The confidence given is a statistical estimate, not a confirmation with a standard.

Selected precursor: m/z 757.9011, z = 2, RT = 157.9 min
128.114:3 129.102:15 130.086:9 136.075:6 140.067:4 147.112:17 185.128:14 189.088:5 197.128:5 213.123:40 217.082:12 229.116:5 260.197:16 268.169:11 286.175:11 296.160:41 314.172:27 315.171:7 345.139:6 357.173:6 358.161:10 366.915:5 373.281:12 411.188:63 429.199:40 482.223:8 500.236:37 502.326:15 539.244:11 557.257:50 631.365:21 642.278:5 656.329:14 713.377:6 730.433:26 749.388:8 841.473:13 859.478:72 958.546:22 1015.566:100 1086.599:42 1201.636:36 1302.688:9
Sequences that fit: {"[Formyl]-ALTDAGVEVEELLK": 0.90}
Mods: formylation on the N-terminus; Calculated monoisotopic mass: 1513.7876 Da; Precursor mass error: +0.1 ppm; Share of listed intensity explained: 93%; Bond coverage: 12 of 13; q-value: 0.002; Organism: Enterocloster citroniae
Fragment annotation: y1 +K 147.11, y2 +L 260.20, y3 +L 373.28, y4 +E 502.33, y5 +E 631.37, y6 +V 730.43, y7 +E 859.48, y8 +V 958.55, y9 +G 1015.57, y10 +A 1086.60, y11 +D 1201.64, y12 +T 1302.69, b2 +[Formyl]-AL 213.12, b3 +T 314.17, b4 +D 429.20, b5 +A 500.24, b6 +G 557.26, b7 +V 656.33, y1-H2O 129.10, y1-NH3 130.09, y7-H2O 841.47, b3-H2O 296.16, b4-H2O 411.19, b5-H2O 482.22, b6-H2O 539.24, a2 185.13, a3 286.18, precursor-NH3++ 749.39, internal TD-CO 189.09, internal TD 217.08, internal VE 229.12, internal TDAG 345.14, internal EVE 358.16

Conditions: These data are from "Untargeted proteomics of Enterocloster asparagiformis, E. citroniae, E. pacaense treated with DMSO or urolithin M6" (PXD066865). Sample conditions: material: cell lysate; treatment: vehicle (DMSO); time: 4 h. The protease used was trypsin. Note that the instrument was Orbitrap Fusion.